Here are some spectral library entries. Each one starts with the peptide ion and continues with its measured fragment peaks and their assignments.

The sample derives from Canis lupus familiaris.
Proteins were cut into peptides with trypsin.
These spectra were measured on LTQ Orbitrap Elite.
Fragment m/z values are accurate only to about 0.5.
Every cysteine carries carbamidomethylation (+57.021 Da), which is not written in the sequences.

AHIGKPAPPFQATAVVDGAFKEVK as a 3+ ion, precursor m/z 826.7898
335.26=73
432.63=71
507.36=79 = b5+
537.53=79
552.31=70
555.46=95
583.30=84
584.91=92
608.46=165 = b12++
611.39=109
650.22=96 = y5+ or b13-H2O++
656.90=63
658.10=109
676.60=67
685.35=94 = b14-H2O++
694.47=105 = b14++
712.17=70
726.67=66
729.64=73
735.19=84
741.73=140
744.12=192 = b15++
774.22=88
776.29=165
778.26=266 = b23+++ or y7+
783.92=108
785.17=106
791.45=146
793.37=167 = b16++
799.46=90
808.47=92
809.43=176
817.82=183
818.61=475
846.59=64
849.94=75
879.46=80 = b18++
880.20=121
893.66=155 = y8+ or y17-H2O++
902.77=123 = y17++
914.97=95 = b19++
978.19=127
986.67=1000 = y19++
987.49=191
992.57=179 = y9+
993.47=160
1016.47=79 = b10+
1018.56=67
1023.82=80
1051.25=72
1079.36=198 = y21++
1080.40=70
1091.58=62 = y10+
1092.63=77
1097.58=443
1098.58=189
1108.06=73 = b22-H2O++
1117.56=98 = b22++
1135.98=245 = y22++
1162.61=89 = y11+
1163.64=79 = y11+ isotope
1166.58=114 = b23++
1167.19=107
1210.72=83
Probability correct: 0.99

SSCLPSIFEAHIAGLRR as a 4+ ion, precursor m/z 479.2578
175.05=97 = y1+ or b2+
179.12=53
185.11=86
212.61=105
227.10=67
246.11=112
274.09=148
282.75=95
293.62=50
295.56=108
318.09=50
335.15=88 = b3+
335.96=54
342.96=57
351.17=150
351.93=164
357.28=88
373.18=57
386.85=53
391.10=201
394.22=138
395.51=246
411.37=51
412.24=66
422.48=77
430.06=61
435.89=1000
436.84=622
437.78=96
438.79=63
439.86=53
447.13=360 = y8++ or b8++
448.21=64
450.59=52
451.30=370
456.83=88
457.85=403
461.19=88
462.25=130
465.67=53
469.87=196
470.70=166
471.31=57
489.84=644 = y13+++
511.81=183
524.94=171
527.36=585 = y14+++ or b5-H2O+
528.03=225
536.95=276
575.74=87
576.72=52
580.87=750 = y15+++ or b16+++
585.45=309 = y10++
586.33=82
642.25=151 = y11++
645.94=57
655.14=52
662.70=92
685.87=196
710.43=104
734.14=638 = y13++
734.92=106
735.53=187
748.79=53
Probability correct: 0.99

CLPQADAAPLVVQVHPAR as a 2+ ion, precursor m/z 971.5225
343.30=86 = y3+
395.24=25
412.11=192
480.35=89 = y4+
541.41=67
553.29=25 = b5-NH3+
554.26=70
555.21=40
558.34=33 = y10++
570.28=48 = b5+
579.39=99 = y5+
667.34=43 = b6-H2O+
668.15=58
669.29=27
685.42=70 = b6+
707.39=86 = y6+
708.36=42 = y6+ isotope
738.31=25 = b7-H2O+
739.27=49 = b7-NH3+
756.36=56 = b7+
764.35=25
773.44=21
778.56=22
799.47=59 = a8+
800.43=34
806.49=189 = y7+
807.55=61 = y7+ isotope
809.64=59
810.38=35 = b8-NH3+
817.78=45
826.28=83 = y16-H2O++
827.41=109 = b8+
828.41=32 = b8+ isotope
835.14=1000 = y16++
857.54=32
858.44=78
905.68=74 = y8+
928.72=28
943.64=31
953.56=105
954.64=78
993.68=32
1046.05=30
1115.69=973 = y10+
1116.70=343 = y10+ isotope
1144.62=22
1186.76=290 = y11+
1187.74=82 = y11+ isotope
1235.77=53 = b12+
1257.78=246 = y12+
1258.92=81 = y12+ isotope
1284.94=22
1326.68=43
1372.71=180 = y13+
1373.65=59 = y13+ isotope
1443.91=131 = y14+
1444.94=53
1445.84=46
1462.76=27 = b14+
1582.59=34
1599.78=137 = b15+
1600.96=22 = b15+ isotope
1668.90=61
1670.11=26
Probability correct: 0.99

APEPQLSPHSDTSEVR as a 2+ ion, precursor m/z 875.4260
274.15=17 = y2+
339.23=21
523.05=16
591.32=46 = y5+
592.43=18 = y5+ isotope
618.53=21
633.44=15
636.27=21 = b6+
706.47=17
709.32=24
715.13=18
717.81=28
718.43=32
723.22=50 = b7+
727.01=369 = y13++
727.97=88
743.56=15
744.52=35
746.36=29
755.52=18
761.37=1000
762.23=22
762.99=27
773.44=16
782.29=45
782.90=32
791.61=42
793.36=20 = y7+
811.25=60
812.37=43
819.45=26
823.39=78
826.43=31
830.86=24
831.53=21
836.87=18
840.24=36
841.34=47
843.46=20
847.50=34
848.43=22
854.16=16
857.55=137
858.46=213
859.39=67
866.75=34
959.43=15
1027.43=180 = y9+
1028.45=48 = y9+ isotope
1029.48=33
1072.53=45
1073.55=21
1114.54=117 = y10+
1115.49=72 = y10+ isotope
1116.50=24
1129.57=36
1130.51=15
1159.42=22 = b11+
1160.51=22
1227.64=36 = y11+
1228.64=17 = y11+ isotope
1452.81=25 = y13+
1453.66=23 = y13+ isotope
1477.68=21
Probability correct: 0.99

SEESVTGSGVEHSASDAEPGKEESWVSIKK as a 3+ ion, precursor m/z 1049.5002
630.24=59
694.31=266
695.08=153
749.97=66
794.55=126 = y14++
829.88=64
847.51=86 = y7+
867.15=69
872.41=71
896.17=73
905.81=121 = y26+++
934.59=123 = y27+++
965.65=63 = y18-H2O++
972.13=82
974.66=149 = y18++
976.58=96 = y8+
977.92=260
979.15=85
996.77=106
1017.46=94
1031.55=155
1032.44=112
1033.52=67
1037.79=121
1086.27=84 = b22++
1105.62=118 = y9+
1107.75=145 = y20++
1108.68=81
1113.68=98
1127.62=60
1157.13=166 = y21++
1185.91=300 = y22++
1186.73=216
1200.55=69
1212.21=82
1229.31=222 = y23++
1230.19=151
1242.58=61
1249.22=104
1257.84=978 = y24++
1258.61=165
1290.43=129
1291.05=65
1299.47=132
1300.30=102
1308.39=1000 = y25++
1309.29=502
1357.85=206 = y26++
1358.78=110
1371.58=77
1387.82=379 = y12+
1388.81=217 = y12+ isotope
1389.69=85
1401.32=87 = y27++
1428.72=76
1437.02=78 = b28++
1466.19=138 = y28++
1559.66=170 = b16+
1560.59=88 = b16+ isotope
1588.82=117
1630.70=82 = b17+
1759.64=324 = b18+
1760.70=164 = b18+ isotope
1761.71=73
Probability correct: 0.99

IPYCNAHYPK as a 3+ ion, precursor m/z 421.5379
211.07=13
302.26=11
364.51=12
365.87=30
370.94=11
377.99=13
383.92=397 = y9+++
401.04=12
403.23=14
406.32=10
407.15=14
408.40=16
409.64=30
412.11=13
413.23=44
445.25=11
458.50=12
493.42=11
502.69=12
509.26=17
510.51=21 = b8++
522.50=11
526.82=218 = y8++
544.34=31 = y4+
549.38=29
566.40=31 = y9-H2O++
567.42=49
575.38=1000 = y9++
576.18=40
906.39=15
Probability correct: 0.99